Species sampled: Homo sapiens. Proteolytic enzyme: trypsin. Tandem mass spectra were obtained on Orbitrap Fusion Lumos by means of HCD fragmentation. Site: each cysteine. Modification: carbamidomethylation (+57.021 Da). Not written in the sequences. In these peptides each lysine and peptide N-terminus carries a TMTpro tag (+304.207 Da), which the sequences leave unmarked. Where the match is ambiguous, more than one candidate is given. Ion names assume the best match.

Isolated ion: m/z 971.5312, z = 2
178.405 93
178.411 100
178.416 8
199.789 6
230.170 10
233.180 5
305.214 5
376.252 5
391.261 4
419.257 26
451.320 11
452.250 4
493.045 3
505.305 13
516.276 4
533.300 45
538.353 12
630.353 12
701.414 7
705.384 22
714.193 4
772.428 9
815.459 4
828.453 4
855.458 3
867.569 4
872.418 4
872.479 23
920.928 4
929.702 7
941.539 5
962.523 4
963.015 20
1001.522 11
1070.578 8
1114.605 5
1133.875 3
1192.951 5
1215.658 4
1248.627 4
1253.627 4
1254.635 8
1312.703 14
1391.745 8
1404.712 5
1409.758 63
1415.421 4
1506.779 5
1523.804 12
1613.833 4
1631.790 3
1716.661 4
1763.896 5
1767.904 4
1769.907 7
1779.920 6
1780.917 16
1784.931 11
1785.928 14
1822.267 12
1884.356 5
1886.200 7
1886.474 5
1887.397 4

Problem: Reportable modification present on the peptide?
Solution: No, none.

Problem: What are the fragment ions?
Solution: 451.320 is y1+; 538.353 is y2+; 701.414 is y3+; 815.459 is y4+; 872.479 is y5+; 1001.522 is y6+; 1114.605 is y7+; 1215.658 is y8+; 1312.703 is y9+; 1409.758 is y10+; 705.384 is y10++; 1523.804 is y11+; 419.257 is b1+; 533.300 is b2+; 630.353 is b3+; 828.453 is b5+; 941.539 is b6+; 1070.578 is b7+; 1404.712 is b10+; 855.458 is y5-NH3+; 1391.745 is y10-H2O+; 1506.779 is y11-NH3+; 516.276 is b2-NH3+; 391.261 is a1+; 505.305 is a2+; 962.523 is precursor-H2O++; 963.015 is precursor-NH3++; 305.214 is whole tag

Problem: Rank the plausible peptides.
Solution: NNPPTLEGNYSK - secure, 99%